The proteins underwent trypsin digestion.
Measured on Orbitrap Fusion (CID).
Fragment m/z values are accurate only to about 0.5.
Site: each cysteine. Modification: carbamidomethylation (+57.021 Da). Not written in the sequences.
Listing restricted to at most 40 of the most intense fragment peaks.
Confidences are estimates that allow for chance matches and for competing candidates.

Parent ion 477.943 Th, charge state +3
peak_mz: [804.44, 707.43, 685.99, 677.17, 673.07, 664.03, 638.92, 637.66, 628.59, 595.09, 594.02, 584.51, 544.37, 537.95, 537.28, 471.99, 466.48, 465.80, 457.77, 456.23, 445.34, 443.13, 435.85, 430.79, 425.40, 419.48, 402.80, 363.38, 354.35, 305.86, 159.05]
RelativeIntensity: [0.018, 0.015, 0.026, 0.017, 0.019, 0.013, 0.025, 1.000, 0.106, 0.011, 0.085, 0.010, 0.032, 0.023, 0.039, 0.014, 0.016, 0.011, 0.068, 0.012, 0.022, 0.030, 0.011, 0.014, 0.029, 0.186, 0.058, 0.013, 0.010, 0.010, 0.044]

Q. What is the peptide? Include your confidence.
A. SASIRIPYVNSPK
P(correct): 0.99

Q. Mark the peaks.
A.
445.34: y4
544.37: y5
804.44: y7
402.80: y7++
537.28: y9++
594.02: y10++
637.66: y11++
425.40: y11+++
159.05: b2
419.48: y11-H2O+++
628.59: y11-H2O++ or b6

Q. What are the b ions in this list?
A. b2.

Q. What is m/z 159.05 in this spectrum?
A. Identity of m/z 159.05: b2 - the first 2 residues (SA), charge 1+.

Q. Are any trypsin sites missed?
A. Yes, 1: after R5.

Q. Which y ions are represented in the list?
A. y4, y5, y7, y9, y10 and y11.